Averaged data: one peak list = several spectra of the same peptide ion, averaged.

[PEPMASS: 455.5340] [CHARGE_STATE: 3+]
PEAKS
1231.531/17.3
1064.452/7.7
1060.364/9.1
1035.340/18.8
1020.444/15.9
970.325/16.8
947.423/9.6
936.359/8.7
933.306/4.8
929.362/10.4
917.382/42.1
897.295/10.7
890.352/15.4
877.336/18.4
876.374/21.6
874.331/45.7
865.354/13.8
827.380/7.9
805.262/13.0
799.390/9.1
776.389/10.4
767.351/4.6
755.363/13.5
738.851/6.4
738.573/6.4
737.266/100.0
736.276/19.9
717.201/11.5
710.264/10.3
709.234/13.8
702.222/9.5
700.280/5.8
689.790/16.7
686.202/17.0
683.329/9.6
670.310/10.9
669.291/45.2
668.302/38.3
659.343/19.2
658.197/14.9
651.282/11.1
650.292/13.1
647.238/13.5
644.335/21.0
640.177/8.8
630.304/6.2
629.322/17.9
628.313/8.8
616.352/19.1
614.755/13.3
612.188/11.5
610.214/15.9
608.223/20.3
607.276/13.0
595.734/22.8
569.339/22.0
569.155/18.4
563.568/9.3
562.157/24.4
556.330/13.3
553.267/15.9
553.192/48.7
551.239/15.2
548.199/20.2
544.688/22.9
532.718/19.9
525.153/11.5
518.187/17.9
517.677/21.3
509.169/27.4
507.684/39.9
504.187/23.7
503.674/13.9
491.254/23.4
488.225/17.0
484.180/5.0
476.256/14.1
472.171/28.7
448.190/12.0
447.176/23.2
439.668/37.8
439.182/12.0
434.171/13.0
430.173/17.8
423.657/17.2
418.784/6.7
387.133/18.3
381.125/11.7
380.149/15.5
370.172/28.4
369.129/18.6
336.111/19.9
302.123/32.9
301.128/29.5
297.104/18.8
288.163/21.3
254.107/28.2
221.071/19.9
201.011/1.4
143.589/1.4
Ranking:
* HYFC[+57.0215]EHC[+57.0215]ALK: 99%
Modified residues: carbamidomethylation on C4 and carbamidomethylation on C7; Formula: C60H85N17O16S2; Monoisotopic mass: 1363.5802 Da; Share of listed intensity explained: 26%; Bonds covered: 7 of 9; Stretches of unproven order: H1-Y2, L9-K10
Annotation: y_4 (491.254) | y_5 (628.313) | y_7 (917.382) | y_8 (1064.452) | y_8++ (532.718) | b_2 (301.128) | b_3 (448.190) | b_4 (608.223) | b_5 (737.266) | b_5++ (369.129) | b_6 (874.331) | b_7++ (517.677) | b_8++ (553.192) | y_6-H2O++ (370.172) | b_3-H2O (430.173) | b_7++ M+1 (518.187)

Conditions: Species sampled: Zea mays. Fragmented using CID.